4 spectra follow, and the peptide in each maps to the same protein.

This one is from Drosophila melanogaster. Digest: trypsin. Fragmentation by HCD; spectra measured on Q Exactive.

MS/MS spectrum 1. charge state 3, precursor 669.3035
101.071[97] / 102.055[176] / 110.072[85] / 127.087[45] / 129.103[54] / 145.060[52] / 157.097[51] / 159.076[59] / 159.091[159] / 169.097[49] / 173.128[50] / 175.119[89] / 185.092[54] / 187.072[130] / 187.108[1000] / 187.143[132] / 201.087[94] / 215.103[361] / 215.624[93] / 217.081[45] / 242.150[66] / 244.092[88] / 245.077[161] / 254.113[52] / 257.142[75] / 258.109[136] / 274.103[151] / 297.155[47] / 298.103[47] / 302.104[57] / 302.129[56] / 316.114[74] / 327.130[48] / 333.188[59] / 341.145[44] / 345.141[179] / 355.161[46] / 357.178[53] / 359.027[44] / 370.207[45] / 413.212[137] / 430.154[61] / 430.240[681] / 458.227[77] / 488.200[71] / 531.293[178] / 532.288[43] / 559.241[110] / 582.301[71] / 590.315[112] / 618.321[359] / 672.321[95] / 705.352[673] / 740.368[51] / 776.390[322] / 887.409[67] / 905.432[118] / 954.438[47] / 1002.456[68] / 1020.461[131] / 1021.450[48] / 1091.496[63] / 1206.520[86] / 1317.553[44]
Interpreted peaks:
101.07 → immonium Q
102.06 → immonium E
145.06 → int(SG)
159.08 → int(AS)
175.12 → y1
187.07 → int(GE)
187.11 → a2
201.09 → int(EA)
215.10 → b2
215.62 → y4++
217.08 → int(DE-CO)
242.15 → int(LQ)
244.09 → int(QD)
245.08 → int(DE)
257.14 → y5-H2O++
258.11 → int(GEA)
274.10 → int(SGE)
298.10 → int(ADE-H2O)
316.11 → int(ADE)
333.19 → y3
341.15 → b4-H2O
345.14 → int(SGEA)
357.18 → int(LQD)
413.21 → y4-NH3
430.15 → int(QDAD)
430.24 → y4
488.20 → b5
531.29 → y5
559.24 → b6
618.32 → y6
672.32 → b7
705.35 → y7
776.39 → y8
905.43 → y9
1002.46 → y10-H2O
1020.46 → y10
1091.50 → y11
1206.52 → y12
1317.55 → y13-NH3
Match: DVSGEALQDADEASSTPTGR - 0.99

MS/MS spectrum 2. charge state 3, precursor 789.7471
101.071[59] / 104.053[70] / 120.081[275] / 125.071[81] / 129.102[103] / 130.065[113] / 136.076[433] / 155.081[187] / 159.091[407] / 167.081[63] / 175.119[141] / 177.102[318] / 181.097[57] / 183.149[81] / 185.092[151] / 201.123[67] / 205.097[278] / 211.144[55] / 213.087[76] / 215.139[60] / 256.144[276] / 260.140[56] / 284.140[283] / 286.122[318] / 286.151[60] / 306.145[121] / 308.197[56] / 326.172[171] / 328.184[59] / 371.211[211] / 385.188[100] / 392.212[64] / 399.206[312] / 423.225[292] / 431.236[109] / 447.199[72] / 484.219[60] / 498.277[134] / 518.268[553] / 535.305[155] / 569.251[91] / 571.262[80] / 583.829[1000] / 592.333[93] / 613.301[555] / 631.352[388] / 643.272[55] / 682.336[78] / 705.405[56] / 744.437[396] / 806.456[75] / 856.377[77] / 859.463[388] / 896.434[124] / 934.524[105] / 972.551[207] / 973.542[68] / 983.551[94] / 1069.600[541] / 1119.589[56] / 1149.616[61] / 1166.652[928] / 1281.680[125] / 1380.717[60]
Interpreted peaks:
101.07 → immonium Q
104.05 → immonium M
120.08 → immonium F
155.08 → int(PG)
159.09 → immonium W
175.12 → y1
177.10 → a2
183.15 → int(PL-CO)
185.09 → int(DP-CO)
201.12 → int(LS)
205.10 → b2
211.14 → int(PL)
213.09 → int(DP)
256.14 → int(PW-CO)
284.14 → int(PW)
286.12 → int(PGM)
286.15 → y2-NH3
306.15 → b3
308.20 → int(PPL)
326.17 → int(PLD)
328.18 → int(IVD)
385.19 → b4-H2O
399.21 → int(PGMI)
423.23 → int(DPPL)
431.24 → y3
498.28 → int(PGMIV)
518.27 → y4
535.31 → y9++
569.25 → int(PWPGM)
571.26 → b5-H2O
583.83 → y10++
613.30 → int(PGMIVD)
631.35 → y5
682.34 → int(PWPGMI)
744.44 → y6
856.38 → b8-H2O
859.46 → y7
972.55 → y8
1069.60 → y9
1149.62 → y10-NH3
1166.65 → y10
1281.68 → y11
Match: GFTPWPGMIVDPPLDLLSQQR - 0.99

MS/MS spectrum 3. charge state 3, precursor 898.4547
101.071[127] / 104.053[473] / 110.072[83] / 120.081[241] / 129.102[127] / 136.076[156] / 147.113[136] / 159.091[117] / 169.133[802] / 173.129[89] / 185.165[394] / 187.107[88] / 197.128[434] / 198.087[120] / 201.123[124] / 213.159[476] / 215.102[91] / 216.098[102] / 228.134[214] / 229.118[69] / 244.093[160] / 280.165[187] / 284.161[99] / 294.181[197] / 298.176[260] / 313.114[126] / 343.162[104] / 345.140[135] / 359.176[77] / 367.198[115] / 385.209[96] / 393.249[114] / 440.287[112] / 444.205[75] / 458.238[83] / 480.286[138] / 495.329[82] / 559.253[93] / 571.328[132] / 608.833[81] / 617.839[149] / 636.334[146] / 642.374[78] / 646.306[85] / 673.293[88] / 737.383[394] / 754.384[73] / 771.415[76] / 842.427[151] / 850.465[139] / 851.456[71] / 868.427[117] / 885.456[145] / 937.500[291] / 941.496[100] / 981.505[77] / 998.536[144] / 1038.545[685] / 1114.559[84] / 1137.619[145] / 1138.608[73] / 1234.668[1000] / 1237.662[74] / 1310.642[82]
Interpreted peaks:
101.07 → immonium Q
104.05 → immonium M
120.08 → immonium F
129.10 → y1-H2O
147.11 → y1
173.13 → int(VT-CO)
185.17 → a2
197.13 → y3++
198.09 → int(QS-H2O)
201.12 → int(VT)
213.16 → b2
216.10 → int(QS)
228.13 → int(LN)
229.12 → int(LD)
244.09 → int(EN)
280.17 → int(PVT-H2O)
294.18 → y2
298.18 → int(PVT)
343.16 → int(NLD)
345.14 → int(TNE)
359.18 → int(LNM)
385.21 → int(PVTS)
393.25 → y3
440.29 → b4
444.21 → int(LDQS)
571.33 → b5
608.83 → y11-H2O++
617.84 → y11++
636.33 → y5
737.38 → y6
754.38 → b7-NH3
850.47 → y7
868.43 → b8-NH3
885.46 → b8
937.50 → y8
981.51 → b9-NH3
998.54 → b9
1038.55 → y9
1137.62 → y10
1234.67 → y11
1310.64 → b12-H2O
Match: LVLNMAENLDQSMPVTSITNEVFK - 0.99

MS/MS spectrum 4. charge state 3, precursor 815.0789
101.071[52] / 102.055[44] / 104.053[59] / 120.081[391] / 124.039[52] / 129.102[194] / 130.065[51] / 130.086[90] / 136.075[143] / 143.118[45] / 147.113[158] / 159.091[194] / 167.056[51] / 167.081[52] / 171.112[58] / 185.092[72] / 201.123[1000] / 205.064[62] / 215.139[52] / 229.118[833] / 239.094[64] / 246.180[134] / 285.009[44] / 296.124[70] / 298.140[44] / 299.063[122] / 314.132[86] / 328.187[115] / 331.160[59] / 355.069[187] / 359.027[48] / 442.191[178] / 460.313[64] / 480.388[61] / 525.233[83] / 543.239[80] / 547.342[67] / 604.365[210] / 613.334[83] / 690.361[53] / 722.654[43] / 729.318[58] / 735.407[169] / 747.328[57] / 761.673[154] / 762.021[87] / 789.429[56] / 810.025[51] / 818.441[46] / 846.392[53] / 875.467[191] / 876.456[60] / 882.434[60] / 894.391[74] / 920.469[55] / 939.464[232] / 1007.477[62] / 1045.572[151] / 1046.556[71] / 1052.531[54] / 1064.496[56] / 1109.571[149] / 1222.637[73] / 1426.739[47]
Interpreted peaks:
101.07 → immonium Q
102.06 → immonium E
104.05 → immonium M
120.08 → immonium F
129.10 → y1-H2O
130.09 → y1-NH3
143.12 → int(LG-CO)
147.11 → y1
167.08 → int(PS-H2O)
171.11 → int(LG)
185.09 → int(PS)
201.12 → a2
205.06 → int(GM[Oxidation])
215.14 → int(TI)
229.12 → b2
246.18 → y2
296.12 → int(PSE-H2O)
314.13 → int(PSE)
328.19 → b3
442.19 → int(PSEQ)
460.31 → y4
543.24 → int(PSEQT)
547.34 → y5
604.37 → y6
735.41 → y7
818.44 → y8-CH4SO
875.47 → y9-CH4SO
882.43 → y8
939.46 → y9
1045.57 → y11-CH4SO
1052.53 → y10
1109.57 → y11
1222.64 → y12
1426.74 → y14
Match: DIVPSEQTFGFLGLGM[Oxidation]MGSTIVK - 0.98

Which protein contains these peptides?
Cytokine-like nuclear factor N-PAC (Ndf, Q8T079).

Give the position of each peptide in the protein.
GFTPWPGMIVDPPLDLLSQQR (32-52), DVSGEALQDADEASSTPTGR (241-260), DIVPSEQTFGFLGLGMMGSTIVK (310-332), LVLNMAENLDQSMPVTSITNEVFK (558-581).

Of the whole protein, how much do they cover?
Together they cover 88 out of 602 residues (15%).